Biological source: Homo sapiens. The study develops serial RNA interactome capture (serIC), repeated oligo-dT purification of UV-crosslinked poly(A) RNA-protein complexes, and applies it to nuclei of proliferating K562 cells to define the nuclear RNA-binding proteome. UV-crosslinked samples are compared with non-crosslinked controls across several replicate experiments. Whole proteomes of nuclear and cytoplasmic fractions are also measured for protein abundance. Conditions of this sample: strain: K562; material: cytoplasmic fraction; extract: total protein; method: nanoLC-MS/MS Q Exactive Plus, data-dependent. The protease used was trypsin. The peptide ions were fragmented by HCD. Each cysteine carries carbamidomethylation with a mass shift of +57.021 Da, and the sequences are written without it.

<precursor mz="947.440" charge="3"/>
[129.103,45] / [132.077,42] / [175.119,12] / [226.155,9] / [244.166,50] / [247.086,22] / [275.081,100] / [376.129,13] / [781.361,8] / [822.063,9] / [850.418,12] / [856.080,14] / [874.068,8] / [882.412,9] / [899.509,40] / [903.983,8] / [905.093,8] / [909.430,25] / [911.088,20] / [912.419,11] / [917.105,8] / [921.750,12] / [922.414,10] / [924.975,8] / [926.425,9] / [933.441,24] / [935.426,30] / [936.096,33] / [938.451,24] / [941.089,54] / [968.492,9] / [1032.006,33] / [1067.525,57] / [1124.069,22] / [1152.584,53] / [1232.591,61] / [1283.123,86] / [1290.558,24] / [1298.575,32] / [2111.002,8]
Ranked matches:
#1 NCTCGLAEELEKEKSREQMSSQPK as its M+1 isotope, 0.90
Elemental formula: C113H191N35O44S3
Calculated mass: 2838.2946 Da
Matched intensity: 56%
Cleavages seen: 7 of 23
Protein's organism: Homo sapiens
Observed mass: 2839.298 Da (M+1 peak)
Residues whose order the peaks leave open: N1-C2, E8-Q22, P23-K24
Assigned peaks: 129.103 [y1-H2O], 226.155 [y2-H2O], 244.166 [y2], 247.086 [a2], 275.081 [b2], 376.129 [b3], 822.063 [y21^3], 1032.006 [y17^2], 1067.525 [y18^2], 1124.069 [y19^2], 1152.584 [y20^2], 1232.591 [y21^2], 1283.123 [y22^2], 1298.575 [b22^2]